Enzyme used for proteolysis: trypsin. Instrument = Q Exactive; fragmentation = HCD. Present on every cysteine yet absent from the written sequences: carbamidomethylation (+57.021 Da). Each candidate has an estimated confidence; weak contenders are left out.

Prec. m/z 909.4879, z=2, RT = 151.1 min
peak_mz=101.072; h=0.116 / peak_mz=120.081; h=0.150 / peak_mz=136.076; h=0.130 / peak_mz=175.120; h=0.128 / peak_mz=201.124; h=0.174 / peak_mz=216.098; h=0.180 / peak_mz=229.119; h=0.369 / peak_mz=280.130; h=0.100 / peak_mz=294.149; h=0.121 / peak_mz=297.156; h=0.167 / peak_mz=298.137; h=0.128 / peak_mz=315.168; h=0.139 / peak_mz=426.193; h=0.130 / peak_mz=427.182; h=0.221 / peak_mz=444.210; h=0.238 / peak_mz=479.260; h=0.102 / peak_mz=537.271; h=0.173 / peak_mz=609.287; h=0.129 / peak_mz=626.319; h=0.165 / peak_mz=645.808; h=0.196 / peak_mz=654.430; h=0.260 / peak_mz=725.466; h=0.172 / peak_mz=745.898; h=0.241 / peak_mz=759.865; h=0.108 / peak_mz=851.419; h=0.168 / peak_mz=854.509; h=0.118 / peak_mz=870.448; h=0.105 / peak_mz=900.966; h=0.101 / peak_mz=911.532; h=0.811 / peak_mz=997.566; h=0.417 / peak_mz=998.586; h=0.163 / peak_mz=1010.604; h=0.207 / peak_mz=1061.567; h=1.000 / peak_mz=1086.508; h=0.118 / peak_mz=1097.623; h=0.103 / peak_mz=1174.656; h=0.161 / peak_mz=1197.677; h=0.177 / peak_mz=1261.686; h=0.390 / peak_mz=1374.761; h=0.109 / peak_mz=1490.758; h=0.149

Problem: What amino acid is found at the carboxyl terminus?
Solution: It is lysine (K).

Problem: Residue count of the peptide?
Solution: Its length is 17 residues.

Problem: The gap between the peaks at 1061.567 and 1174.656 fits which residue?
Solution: The interval measures 113.089 and matches leucine or isoleucine (L/I), residue mass 113.084.

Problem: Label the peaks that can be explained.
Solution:
- y2, 294.149
- y5, 537.271
- y10, 1061.567
- y11, 1174.656
- y12, 1261.686
- y13, 1374.761
- b2, 216.098
- b3, 315.168
- b4, 444.210
- y10-CH4SO, 997.566
- b3-H2O, 297.156
- b3-NH3, 298.137
- b4-H2O, 426.193
- b4-NH3, 427.182
- b6-H2O, 626.319
- a1, 101.072
- p-NH3++, 900.966
- IS internal, 201.124
- VE internal, 229.119

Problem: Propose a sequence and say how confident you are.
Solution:
#1 QSVEISLPLNTVGSVM[Oxidation]K - near certain

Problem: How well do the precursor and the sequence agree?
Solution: The calculated value is m/z 909.4875, and the resulting error is +0.4 ppm.

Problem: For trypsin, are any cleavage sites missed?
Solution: Missed cleavages: none.

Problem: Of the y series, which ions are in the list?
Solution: y2, y5, y10, y11, y12 and y13.